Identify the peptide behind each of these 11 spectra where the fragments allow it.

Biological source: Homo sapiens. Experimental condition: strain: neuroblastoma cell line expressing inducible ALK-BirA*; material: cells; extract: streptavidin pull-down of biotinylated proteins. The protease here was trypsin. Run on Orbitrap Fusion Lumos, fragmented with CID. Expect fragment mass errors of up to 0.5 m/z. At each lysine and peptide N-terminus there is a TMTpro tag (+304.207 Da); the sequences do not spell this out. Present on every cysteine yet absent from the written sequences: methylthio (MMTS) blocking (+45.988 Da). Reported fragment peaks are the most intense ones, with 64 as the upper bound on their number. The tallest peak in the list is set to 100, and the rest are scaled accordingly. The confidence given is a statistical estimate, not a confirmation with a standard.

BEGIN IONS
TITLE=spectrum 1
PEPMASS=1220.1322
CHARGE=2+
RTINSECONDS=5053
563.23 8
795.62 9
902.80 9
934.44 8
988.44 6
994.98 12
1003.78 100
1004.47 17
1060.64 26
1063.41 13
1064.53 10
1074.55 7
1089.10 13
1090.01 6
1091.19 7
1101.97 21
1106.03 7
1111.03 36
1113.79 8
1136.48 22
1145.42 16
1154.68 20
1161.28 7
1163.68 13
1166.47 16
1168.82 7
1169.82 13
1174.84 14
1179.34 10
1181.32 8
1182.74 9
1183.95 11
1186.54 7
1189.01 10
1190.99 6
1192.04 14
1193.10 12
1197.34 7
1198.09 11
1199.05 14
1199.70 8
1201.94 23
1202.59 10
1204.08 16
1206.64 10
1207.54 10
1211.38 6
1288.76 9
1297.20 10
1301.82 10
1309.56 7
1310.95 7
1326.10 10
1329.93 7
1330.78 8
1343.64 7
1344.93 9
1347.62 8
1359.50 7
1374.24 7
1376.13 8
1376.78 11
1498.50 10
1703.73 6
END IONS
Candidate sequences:
  EELEEEQRIELTSDLTSL with an M+1 precursor (95%)
Organism: Homo sapiens | Residues whose order the peaks leave open: E1-E2, L3-E5, Q7-R8, I9-E10, L11-T16, S17-L18
Annotation:
563.23 → b2
795.62 → b10++
934.44 → b5
1063.41 → b6
1064.53 → b6 M+1
1111.03 → b16++
1163.68 → a7
1330.78 → b8-NH3
1347.62 → b8

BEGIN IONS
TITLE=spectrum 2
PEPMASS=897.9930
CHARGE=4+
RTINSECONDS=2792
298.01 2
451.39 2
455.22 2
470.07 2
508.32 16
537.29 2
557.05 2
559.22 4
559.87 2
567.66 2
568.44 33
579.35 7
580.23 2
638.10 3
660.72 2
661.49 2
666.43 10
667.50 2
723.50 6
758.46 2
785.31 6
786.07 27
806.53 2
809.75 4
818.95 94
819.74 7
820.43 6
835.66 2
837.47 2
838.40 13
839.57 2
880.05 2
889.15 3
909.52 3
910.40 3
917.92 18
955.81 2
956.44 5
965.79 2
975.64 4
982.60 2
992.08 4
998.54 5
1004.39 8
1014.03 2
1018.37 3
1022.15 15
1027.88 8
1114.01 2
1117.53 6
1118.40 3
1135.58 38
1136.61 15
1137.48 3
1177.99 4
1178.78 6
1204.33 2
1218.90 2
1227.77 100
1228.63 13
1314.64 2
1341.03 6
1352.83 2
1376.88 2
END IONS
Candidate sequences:
  KKGQEADLEAGGEEVPEAN[+0.9840]GSAGK (90%)
Organism: Homo sapiens | Residues whose order the peaks leave open: K1-D7, L8-A10, G11-E14, P16-E17
Annotation:
451.39 → y1
455.22 → y7++
508.32 → y2
568.44 → y9++
579.35 → y3
580.23 → y3 M+1
666.43 → y4
667.50 → y4 M+1
723.50 → y5
786.07 → b14+++
818.95 → b15+++
820.43 → y6-H2O
835.66 → b7++
838.40 → y6
909.52 → y7
917.92 → b18+++
992.08 → b10++
1004.39 → b21+++
1022.15 → b22-H2O+++ or b22-NH3+++
1027.88 → b22+++
1117.53 → y9-H2O
1118.40 → y9-H2O M+1
1135.58 → y9
1136.61 → y9 M+1
1227.77 → b15++

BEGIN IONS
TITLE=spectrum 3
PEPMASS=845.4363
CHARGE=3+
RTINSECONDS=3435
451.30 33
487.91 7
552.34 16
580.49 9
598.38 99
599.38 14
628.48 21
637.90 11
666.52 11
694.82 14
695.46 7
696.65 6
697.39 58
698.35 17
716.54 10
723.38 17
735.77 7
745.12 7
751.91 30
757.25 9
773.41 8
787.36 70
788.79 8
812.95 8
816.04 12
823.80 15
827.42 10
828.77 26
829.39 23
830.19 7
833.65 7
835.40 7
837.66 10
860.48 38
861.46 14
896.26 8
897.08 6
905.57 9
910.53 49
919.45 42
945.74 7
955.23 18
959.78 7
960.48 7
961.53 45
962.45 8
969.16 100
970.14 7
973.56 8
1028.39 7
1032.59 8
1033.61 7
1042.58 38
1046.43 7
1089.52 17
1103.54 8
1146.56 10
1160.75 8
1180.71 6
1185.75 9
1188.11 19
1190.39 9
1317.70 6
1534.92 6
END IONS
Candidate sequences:
  SVHEW[+31.9898]AGGGGGGGGATYVFK (85%)
Organism: Homo sapiens | Residues whose order the peaks leave open: S1-H3, W5-A6
Annotation:
451.30 → y1
552.34 → b7++
598.38 → y2
599.38 → y2 M+1
628.48 → b3
637.90 → b10++
666.52 → b11++
694.82 → b12++
697.39 → y3
698.35 → y3 M+1
716.54 → y13++
723.38 → b13++
745.12 → y14++
751.91 → b14++
757.25 → b4
787.36 → b15++
828.77 → b16-H2O++
837.66 → b16++
860.48 → y4
861.46 → y4 M+1
910.53 → b17-H2O++
919.45 → b17++
961.53 → y5
962.45 → y5 M+1
969.16 → b18++
1028.39 → b6-H2O
1032.59 → y6
1042.58 → b19++
1046.43 → b6
1089.52 → y7
1103.54 → b7
1146.56 → y8
1317.70 → y11

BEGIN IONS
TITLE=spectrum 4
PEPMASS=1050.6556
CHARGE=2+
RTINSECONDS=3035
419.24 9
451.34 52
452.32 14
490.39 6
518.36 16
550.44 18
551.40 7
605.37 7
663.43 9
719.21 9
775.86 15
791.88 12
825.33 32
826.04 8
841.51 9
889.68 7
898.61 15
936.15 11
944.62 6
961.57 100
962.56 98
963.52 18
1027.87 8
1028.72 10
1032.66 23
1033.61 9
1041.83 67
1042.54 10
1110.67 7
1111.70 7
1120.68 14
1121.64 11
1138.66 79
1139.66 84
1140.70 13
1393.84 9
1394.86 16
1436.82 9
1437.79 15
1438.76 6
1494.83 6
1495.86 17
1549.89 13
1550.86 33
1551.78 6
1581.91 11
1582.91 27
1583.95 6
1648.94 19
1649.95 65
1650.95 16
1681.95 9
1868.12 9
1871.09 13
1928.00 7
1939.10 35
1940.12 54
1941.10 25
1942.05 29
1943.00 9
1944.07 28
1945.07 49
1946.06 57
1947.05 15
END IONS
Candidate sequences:
  NVSTKPSNIVK with an M+1 precursor (95%)
Organism: Homo sapiens | Residues whose order the peaks leave open: P6-N8
Annotation:
419.24 → b1
451.34 → y1
452.32 → y1 M+1
490.39 → a2
518.36 → b2
550.44 → y2
551.40 → y2 M+1
605.37 → b3
663.43 → y3
719.21 → b8++
825.33 → b10++
841.51 → y10++
944.62 → y6-NH3
961.57 → y6
1110.67 → a5
1120.68 → b5-H2O
1138.66 → b5
1393.84 → y7
1436.82 → b8
1494.83 → y8
1549.89 → b9
1581.91 → y9
1648.94 → b10

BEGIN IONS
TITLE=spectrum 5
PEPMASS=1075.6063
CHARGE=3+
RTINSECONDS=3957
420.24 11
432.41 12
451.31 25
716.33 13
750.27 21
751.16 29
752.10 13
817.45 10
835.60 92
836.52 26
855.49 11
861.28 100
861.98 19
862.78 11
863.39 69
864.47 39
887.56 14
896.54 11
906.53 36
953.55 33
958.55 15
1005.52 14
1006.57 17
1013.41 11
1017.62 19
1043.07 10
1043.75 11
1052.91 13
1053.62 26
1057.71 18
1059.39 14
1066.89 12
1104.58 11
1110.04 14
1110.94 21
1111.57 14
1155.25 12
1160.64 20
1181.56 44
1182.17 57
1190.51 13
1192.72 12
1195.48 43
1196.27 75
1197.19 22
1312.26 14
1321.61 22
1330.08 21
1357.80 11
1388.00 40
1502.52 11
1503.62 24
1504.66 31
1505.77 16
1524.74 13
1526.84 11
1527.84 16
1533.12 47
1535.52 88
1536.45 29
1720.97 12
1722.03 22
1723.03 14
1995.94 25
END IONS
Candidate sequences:
  DMAQLPETEIAPAKDVAPSTVK with an M+1 precursor (95%)
Organism: Homo sapiens | Residues whose order the peaks leave open: M2-Q4, P6-T8, P12-K14, P18-V21
Annotation:
420.24 → b1
432.41 → b5++
451.31 → y1
750.27 → b4
817.45 → y5-H2O
835.60 → y5
861.28 → y11++
863.39 → b5
864.47 → b5 M+1
887.56 → y12-H2O++
896.54 → y12++
906.53 → y6
953.55 → y13++
1005.52 → y7
1017.62 → y14++
1043.75 → b14-H2O++
1052.91 → b14++
1110.04 → b15++
1181.56 → y17++
1190.51 → b8
1195.48 → b17++
1503.62 → b11
1720.97 → y11

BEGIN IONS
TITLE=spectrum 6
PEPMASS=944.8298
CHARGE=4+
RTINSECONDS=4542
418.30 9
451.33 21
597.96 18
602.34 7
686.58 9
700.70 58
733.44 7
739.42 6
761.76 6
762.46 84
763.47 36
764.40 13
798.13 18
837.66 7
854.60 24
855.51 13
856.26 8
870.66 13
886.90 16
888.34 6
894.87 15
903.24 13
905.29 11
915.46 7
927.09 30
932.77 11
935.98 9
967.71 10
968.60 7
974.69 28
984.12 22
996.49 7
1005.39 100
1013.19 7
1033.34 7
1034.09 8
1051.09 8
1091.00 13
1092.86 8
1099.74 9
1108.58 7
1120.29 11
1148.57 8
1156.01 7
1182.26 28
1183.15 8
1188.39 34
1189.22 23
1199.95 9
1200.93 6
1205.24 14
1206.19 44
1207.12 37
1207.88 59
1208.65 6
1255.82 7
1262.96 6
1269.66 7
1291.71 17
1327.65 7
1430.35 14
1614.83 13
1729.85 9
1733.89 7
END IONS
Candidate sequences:
  IAHLDLKPENILVDESLAKPTIK with an M+2 precursor (95%)
Organism: Homo sapiens | Residues whose order the peaks leave open: A2-L4, P8-N10, S16-K19, P20-I22
Annotation:
418.30 → b1
451.33 → y1
597.96 → y5++ or y11-H2O+++
700.70 → b7++
733.44 → y8++
739.42 → b4
762.46 → y4
763.47 → y4 M+1
798.13 → y9++
854.60 → b5
855.51 → b5 M+1
870.66 → b10++
905.29 → y11++
927.09 → b11++
967.71 → b6
968.60 → b6 M+1
974.69 → b12-H2O++ or y18+++
1005.39 → b19+++
1033.34 → b13++
1091.00 → b14++
1188.39 → y16++

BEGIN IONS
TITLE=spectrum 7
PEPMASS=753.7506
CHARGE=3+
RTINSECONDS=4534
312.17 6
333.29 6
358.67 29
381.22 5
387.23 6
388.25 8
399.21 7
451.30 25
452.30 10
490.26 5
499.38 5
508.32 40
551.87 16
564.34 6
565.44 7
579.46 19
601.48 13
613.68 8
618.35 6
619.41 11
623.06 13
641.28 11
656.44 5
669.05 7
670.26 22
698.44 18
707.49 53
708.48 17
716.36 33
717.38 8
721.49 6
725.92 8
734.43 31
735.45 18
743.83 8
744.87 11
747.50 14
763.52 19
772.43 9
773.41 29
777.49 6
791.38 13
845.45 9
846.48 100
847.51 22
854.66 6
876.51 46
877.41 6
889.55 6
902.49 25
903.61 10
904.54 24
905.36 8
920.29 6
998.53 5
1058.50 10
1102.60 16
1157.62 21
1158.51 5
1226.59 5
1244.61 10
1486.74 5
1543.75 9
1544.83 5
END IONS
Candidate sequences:
  VDVEVPDVSLEGPE[-18.0106]GK (85%)
Organism: Homo sapiens | Residues whose order the peaks leave open: V1-V3, P6-D7
Annotation:
358.67 → y4++
387.23 → y5++
451.30 → y1
452.30 → y1 M+1
490.26 → y2-H2O
508.32 → y2
551.87 → y8++
579.46 → b8++
601.48 → y9++
618.35 → b3
619.41 → y3
623.06 → b9++
698.44 → y4-H2O or y11-H2O++
707.49 → y11++
716.36 → y4
717.38 → y4 M+1
743.83 → b11++
747.50 → b4
763.52 → b12-H2O++
772.43 → b12++
773.41 → y5
846.48 → b5
847.51 → b5 M+1
876.51 → b14++
902.49 → y6
903.61 → y6 M+1
998.53 → y7-NH3
1058.50 → b7
1102.60 → y8
1157.62 → b8
1158.51 → b8 M+1
1226.59 → b9-H2O
1244.61 → b9
1486.74 → b11
1543.75 → b12
1544.83 → b12 M+1

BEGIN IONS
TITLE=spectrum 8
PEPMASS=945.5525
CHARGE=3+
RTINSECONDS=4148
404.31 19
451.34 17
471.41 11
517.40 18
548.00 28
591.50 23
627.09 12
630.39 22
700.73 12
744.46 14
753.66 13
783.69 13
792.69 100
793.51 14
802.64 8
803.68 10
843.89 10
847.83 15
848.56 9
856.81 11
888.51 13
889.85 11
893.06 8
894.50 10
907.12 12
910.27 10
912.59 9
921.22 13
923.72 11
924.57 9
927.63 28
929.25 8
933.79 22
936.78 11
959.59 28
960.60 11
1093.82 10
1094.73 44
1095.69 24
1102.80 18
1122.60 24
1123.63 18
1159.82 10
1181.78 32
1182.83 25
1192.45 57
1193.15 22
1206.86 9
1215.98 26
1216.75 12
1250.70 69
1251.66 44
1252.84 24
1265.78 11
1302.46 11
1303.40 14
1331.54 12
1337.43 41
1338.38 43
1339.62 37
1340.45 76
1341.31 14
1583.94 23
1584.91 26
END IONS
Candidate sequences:
  VLINGSAYQPSFASPNKK with an M+1 precursor (98%)
Organism: Homo sapiens | Residues whose order the peaks leave open: G5-S6, P10-F12, P15-K17
Annotation:
404.31 → b1
451.34 → y1
517.40 → b2
548.00 → y4++
591.50 → y5++
627.09 → y6++
630.39 → b3
744.46 → b4
792.69 → y9++
856.81 → y10++
888.51 → b6
959.59 → b7
960.60 → b7 M+1
1094.73 → y4
1095.69 → y4 M+1
1102.80 → y15++
1122.60 → b8
1123.63 → b8 M+1
1181.78 → y5
1182.83 → y5 M+1
1192.45 → b17++
1206.86 → y17-H2O++
1215.98 → y17++
1250.70 → b9
1251.66 → b9 M+1
1252.84 → y6
1583.94 → y9
1584.91 → y9 M+1

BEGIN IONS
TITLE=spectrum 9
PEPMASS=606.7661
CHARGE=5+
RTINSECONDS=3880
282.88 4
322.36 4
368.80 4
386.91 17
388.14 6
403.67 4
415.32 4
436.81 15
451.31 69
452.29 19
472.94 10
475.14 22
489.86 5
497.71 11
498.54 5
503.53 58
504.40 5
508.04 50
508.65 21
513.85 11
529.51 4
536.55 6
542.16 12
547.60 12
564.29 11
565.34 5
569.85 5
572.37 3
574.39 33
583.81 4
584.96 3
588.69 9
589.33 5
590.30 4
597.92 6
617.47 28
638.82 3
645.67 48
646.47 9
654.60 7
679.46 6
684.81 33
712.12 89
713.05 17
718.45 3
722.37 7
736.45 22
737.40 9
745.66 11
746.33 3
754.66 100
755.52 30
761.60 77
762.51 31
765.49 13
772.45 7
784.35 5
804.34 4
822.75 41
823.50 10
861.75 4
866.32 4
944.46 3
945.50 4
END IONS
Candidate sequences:
  AKGEVDVDVPKLEGDLK with an M+1 precursor (99%)
Organism: Homo sapiens | Residues whose order the peaks leave open: A1-V5, D6-V7, P10-K11, L12-E13
Annotation:
451.31 → y1
452.29 → y1 M+1
503.53 → y8+++
547.60 → b5++
564.29 → y2
565.34 → y2 M+1
679.46 → y3
684.81 → b11+++
712.12 → b8++
718.45 → y4-H2O
736.45 → y4
737.40 → y4 M+1
745.66 → y8-H2O++
754.66 → y8++
761.60 → b9++
765.49 → b13+++
822.75 → b15+++
861.75 → y10++

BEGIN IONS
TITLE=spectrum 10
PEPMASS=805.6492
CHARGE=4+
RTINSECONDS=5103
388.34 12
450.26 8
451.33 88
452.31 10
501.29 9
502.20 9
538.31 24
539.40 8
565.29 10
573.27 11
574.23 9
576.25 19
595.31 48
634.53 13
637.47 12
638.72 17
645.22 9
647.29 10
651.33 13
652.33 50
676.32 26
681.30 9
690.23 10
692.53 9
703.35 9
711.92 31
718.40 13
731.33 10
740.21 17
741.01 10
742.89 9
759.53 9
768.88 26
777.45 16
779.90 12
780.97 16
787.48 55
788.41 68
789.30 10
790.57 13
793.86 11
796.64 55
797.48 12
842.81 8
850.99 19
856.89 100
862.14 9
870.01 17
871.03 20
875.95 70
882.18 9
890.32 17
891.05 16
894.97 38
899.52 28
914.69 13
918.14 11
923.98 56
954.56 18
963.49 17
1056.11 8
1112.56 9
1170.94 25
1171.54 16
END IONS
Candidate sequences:
  FSSCGGGGGSFGAGGGFGSRSLVN[+0.9840]LGGSK (65%)
  FSSCGGGGGSFGAGGGFGSR[+0.9840]SLVNLGGSK (15%)
The doubt is over which residue is modified.
Annotation (best match):
451.33 → y1
538.31 → y2
595.31 → y3
652.33 → y4
711.92 → y11++ or b13++
768.88 → b15++
788.41 → b16-H2O++
842.81 → y14++
871.03 → b17++ or y15++
899.52 → b18++ or y16++
963.49 → y18++

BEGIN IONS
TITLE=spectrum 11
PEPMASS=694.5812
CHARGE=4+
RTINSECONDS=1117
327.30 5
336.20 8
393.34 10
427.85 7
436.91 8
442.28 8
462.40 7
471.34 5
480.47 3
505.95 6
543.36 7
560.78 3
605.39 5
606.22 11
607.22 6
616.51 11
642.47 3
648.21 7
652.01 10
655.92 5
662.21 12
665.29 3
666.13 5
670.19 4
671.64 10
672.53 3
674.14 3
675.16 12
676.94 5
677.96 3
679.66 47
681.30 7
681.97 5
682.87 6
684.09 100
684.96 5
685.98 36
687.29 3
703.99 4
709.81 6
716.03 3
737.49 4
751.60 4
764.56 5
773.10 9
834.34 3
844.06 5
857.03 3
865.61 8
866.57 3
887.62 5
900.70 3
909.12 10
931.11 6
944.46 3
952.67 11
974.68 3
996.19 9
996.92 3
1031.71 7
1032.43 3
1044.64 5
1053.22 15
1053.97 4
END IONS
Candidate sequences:
  HTQNSSSGQAASSHEQ[+0.9840]ARSSAGER (60%)
  HTQNSSSGQAASSHEQAR[+0.9840]SSAGER (10%)
The doubt is over which residue is modified.
Annotation (best match):
393.34 → b4++
436.91 → b5++
442.28 → b1
543.36 → b2
606.22 → y6
616.51 → b9++
652.01 → b10++
671.64 → b3
672.53 → b3 M+1
737.49 → y14++
773.10 → y15++
865.61 → y17++
909.12 → y18++
952.67 → y19++
996.19 → y20++
1053.22 → y21++